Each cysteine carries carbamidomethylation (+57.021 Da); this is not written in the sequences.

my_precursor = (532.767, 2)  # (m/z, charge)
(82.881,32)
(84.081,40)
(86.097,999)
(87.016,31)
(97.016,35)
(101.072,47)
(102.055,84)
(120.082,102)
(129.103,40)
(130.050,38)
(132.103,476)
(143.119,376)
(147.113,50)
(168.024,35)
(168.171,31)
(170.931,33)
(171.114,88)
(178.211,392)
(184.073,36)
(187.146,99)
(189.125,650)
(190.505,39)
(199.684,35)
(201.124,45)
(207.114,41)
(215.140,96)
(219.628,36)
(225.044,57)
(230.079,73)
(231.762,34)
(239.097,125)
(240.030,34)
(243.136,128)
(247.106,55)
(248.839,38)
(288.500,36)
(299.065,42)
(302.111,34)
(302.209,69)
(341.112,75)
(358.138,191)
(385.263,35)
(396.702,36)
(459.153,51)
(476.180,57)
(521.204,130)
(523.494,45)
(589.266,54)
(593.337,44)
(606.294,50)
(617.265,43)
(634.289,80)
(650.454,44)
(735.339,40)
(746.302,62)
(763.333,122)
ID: NN[Deamidated]QYLEIGL [80%] / N[Deamidated]NQYLEIGL [15%]
Too few site-determining ions to place the modification firmly.
Fragment matches, assuming the first: y1 = 132.103, y2 = 189.125, y3 = 302.209, b2 = 230.079, b3 = 358.138, b4 = 521.204, b5 = 634.289, b6 = 763.333, y2-H2O = 171.114, b3-NH3 = 341.112, b5-NH3 = 617.265, b6-NH3 = 746.302, a5 = 606.294, a6 = 735.339, int(LE-CO) = 215.140, int(LE) = 243.136, L/I immonium = 86.097, Q immonium = 101.072, E immonium = 102.055

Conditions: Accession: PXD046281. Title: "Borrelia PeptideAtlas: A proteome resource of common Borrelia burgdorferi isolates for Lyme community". The sample was sourced from Borreliella burgdorferi.